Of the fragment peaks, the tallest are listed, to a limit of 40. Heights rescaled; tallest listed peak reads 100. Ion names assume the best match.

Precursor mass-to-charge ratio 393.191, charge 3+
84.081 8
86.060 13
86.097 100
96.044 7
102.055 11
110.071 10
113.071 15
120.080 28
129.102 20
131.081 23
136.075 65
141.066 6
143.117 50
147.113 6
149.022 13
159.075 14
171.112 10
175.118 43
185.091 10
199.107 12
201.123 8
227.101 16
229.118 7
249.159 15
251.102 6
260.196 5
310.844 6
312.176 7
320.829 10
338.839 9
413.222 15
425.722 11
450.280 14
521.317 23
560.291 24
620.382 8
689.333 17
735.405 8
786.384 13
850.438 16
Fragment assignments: 175.118 y1; 312.176 y2; 413.222 y3; 560.291 y4; 689.333 y5; 786.384 y6; 249.159 a2; 199.107 internal-PE-CO; 227.101 internal-PE; 86.097 imm L/I; 102.055 imm E; 110.071 imm H; 120.080 imm F; 136.075 imm Y
Assignment: LYDPEFTHR
Reliability: confident
Runners-up: none
Elemental formula: C54H76N14O16
Matched intensity: 53%
Bonds covered: 6 of 8
From protein: Precorrin-4 C(11)-methyltransferase (cobM, A0A0K2GAQ3)
Taxon: Nitrospira moscoviensis
Precursor neutral mass: 1176.551 Da
Order not shown by the fragments: L1-D3
Further peaks fit a co-eluting peptide: GTGIDDVAFKR (3+, m/z 393.54): 159.075 b2; 450.280 y3; 521.317 y4; 620.382 y5; 850.438 y7

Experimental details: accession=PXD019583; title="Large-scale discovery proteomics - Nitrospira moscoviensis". Sample: Nitrospira moscoviensis. Cleaved with trypsin. Spectra from Q Exactive.